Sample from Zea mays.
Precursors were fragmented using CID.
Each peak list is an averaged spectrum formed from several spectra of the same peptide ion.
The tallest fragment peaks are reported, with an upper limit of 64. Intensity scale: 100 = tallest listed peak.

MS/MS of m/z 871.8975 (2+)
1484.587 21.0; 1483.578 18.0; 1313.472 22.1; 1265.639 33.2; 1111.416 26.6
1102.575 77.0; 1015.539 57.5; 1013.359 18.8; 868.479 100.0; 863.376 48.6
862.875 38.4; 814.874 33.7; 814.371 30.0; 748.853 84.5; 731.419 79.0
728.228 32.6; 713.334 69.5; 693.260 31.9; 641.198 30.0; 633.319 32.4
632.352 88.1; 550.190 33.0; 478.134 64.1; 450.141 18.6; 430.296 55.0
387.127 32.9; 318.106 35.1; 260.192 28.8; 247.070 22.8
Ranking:
1. DMAC[+57.0215]YSFHVSDAVLK, 99%
Molecular formula: C76H115N19O24S2 | Calculated monoisotopic mass: 1741.7804 Da | Explained intensity: 91% | Bonds covered: 11 of 14 | Residues whose order the peaks leave open: S10-D11, A12-V13, L14-K15
Peak assignments:
1484.587 21.0 <b(13) isotope>; 1483.578 18.0 <b(13)>; 1313.472 22.1 <b(11)>; 1265.639 33.2 <y(11)>; 1111.416 26.6 <b(9)>
1102.575 77.0 <y(10)>; 1015.539 57.5 <y(9)>; 1013.359 18.8 <?>; 868.479 100.0 <y(8)>; 863.376 48.6 <parent-NH3 2+>
862.875 38.4 <parent-H2O 2+>; 814.874 33.7 <y(14) 2+ isotope>; 814.371 30.0 <y(14) 2+>; 748.853 84.5 <y(13) 2+>; 731.419 79.0 <y(7)>
728.228 32.6 <b(6)>; 713.334 69.5 <y(12) 2+>; 693.260 31.9 <?>; 641.198 30.0 <b(5)>; 633.319 32.4 <y(11) 2+>
632.352 88.1 <y(6)>; 550.190 33.0 <?>; 478.134 64.1 <b(4)>; 450.141 18.6 <a(4)>; 430.296 55.0 <y(4)>
387.127 32.9 <?>; 318.106 35.1 <b(3)>; 260.192 28.8 <y(2)>; 247.070 22.8 <b(2)>